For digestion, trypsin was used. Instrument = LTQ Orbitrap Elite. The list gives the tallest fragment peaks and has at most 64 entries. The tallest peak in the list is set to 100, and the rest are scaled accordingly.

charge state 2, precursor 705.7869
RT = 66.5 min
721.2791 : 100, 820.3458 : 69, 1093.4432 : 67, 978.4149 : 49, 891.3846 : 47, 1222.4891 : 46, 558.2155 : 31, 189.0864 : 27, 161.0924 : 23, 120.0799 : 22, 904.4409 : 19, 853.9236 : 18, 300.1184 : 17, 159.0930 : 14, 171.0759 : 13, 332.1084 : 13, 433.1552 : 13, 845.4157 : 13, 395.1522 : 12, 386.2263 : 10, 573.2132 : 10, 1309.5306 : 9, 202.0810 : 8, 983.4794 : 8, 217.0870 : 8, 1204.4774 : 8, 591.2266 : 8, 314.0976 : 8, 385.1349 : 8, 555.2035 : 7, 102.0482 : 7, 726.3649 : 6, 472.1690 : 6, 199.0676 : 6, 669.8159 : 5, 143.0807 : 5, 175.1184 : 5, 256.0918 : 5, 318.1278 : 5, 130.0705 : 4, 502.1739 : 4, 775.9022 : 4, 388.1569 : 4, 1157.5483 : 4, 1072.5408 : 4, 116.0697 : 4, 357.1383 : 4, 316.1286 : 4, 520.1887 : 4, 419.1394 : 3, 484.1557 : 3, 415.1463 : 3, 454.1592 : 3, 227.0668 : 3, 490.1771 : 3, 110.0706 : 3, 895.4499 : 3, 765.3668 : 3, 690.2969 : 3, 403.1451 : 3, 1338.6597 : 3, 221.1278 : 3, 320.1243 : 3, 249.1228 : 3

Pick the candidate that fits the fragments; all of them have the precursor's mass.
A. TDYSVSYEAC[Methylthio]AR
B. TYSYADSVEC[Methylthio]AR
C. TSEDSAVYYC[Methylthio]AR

Candidate C. b and y ions with a match: 3 for A, 3 for B and 16 for C.

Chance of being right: 99%
Peak labels:
ion	m/z
y1+	175.1184
y3+	395.1522
y4+	558.2155
y5+	721.2791
y6+	820.3458
y7+	891.3846
y8+	978.4149
y9+	1093.4432
y10+	1222.4891
y11+	1309.5306
b2+	189.0864
b3+	318.1278
b4+	433.1552
b5+	520.1887
b6+	591.2266
b7+	690.2969
y10-H2O+	1204.4774
b2-H2O+	171.0759
b3-H2O+	300.1184
b4-H2O+	415.1463
b5-H2O+	502.1739
b6-H2O+	573.2132
a2+	161.0924
int SED-H2O	314.0976
int SED	332.1084
int EDSA	403.1451
int SEDS	419.1394